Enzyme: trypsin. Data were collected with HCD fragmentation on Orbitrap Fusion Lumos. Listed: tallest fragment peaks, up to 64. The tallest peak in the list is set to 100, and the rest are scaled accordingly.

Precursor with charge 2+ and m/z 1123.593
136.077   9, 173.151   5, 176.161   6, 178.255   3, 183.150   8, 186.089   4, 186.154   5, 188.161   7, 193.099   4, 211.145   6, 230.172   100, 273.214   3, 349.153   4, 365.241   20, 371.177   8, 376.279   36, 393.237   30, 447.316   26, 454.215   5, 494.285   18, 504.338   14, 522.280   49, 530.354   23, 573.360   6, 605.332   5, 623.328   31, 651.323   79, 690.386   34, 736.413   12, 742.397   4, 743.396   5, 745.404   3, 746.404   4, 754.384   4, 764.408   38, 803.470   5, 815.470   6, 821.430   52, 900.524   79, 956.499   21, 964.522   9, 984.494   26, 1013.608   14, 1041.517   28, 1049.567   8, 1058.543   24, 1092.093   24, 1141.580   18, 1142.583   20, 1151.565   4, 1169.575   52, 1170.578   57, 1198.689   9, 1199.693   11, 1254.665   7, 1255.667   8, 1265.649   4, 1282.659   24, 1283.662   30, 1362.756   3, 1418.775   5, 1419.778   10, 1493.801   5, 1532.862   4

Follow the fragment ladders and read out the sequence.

The precursor's neutral mass is 2245.171 Da, given m/z 1123.593 and charge 2+.

y series, C-terminal residue first, counted from water plus a proton (19.018):
y1 376.279: +357.261 = K(+229.16)
y2 447.316: +71.037 = A
y4 754.384: +307.068 = tentatively C(+57.02) + M(+15.99), order unknown
y6 964.522: +210.138 = tentatively L/I + P, order unknown
End of the y ladder to MH+: 1281.66 = a stretch of undetermined residues

b series read N-terminus first; origin at a proton (1.007):
b1 393.237: +392.230 = Y with the terminal +229.16
b2 522.280: +129.043 = E
b3 651.323: +129.043 = E
b4 764.408: +113.085 = L/I
b5 821.430: +57.022 = G
b6 984.494: +163.064 = Y
b7 1041.517: +57.023 = G
b8 1169.575: +128.058 = Q
b9 1282.659: +113.084 = L/I

Reading, N- to C-terminus: [+229.1629]-YEELGYGQL[210.138][307.068]AK[+229.1629] (unresolved stretches are given as masses). I and L are not distinguished.

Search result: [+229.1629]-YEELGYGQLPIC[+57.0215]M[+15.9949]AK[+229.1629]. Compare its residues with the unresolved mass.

PI weighs 210.137, for the gap of 210.138.
C[+57.0215]M[+15.9949] weighs 307.066, for the gap of 307.068.
Peptide mass: 2245.153 Da (calculated).

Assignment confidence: almost certain
Peak assignments: 376.279 -> y1; 447.316 -> y2; 754.384 -> y4; 964.522 -> y6; 393.237 -> b1; 522.280 -> b2; 651.323 -> b3; 764.408 -> b4; 821.430 -> b5; 984.494 -> b6; 1041.517 -> b7; 1169.575 -> b8; 1282.659 -> b9; 530.354 -> y3-CH4SO; 690.386 -> y4-CH4SO; 803.470 -> y5-CH4SO; 900.524 -> y6-CH4SO; 1013.608 -> y7-CH4SO; 1198.689 -> y9-CH4SO; 1418.775 -> y11-CH4SO; 746.404 -> b4-H2O; 1151.565 -> b8-H2O; 365.241 -> a1; 494.285 -> a2; 623.328 -> a3; 736.413 -> a4; 956.499 -> a6; 1141.580 -> a8; 1254.665 -> a9; 183.150 -> LP-CO internal; 186.089 -> GQ internal; 211.145 -> LP internal; 349.153 -> YGQ internal; 371.177 -> PIC[+57.0215] internal; 136.077 -> imm Y; 230.172 -> cleaved tag; 1142.583 -> a8 M+1; 1170.578 -> b8 M+1; 1199.693 -> y9-CH4SO M+1; 1255.667 -> a9 M+1; 1283.662 -> b9 M+1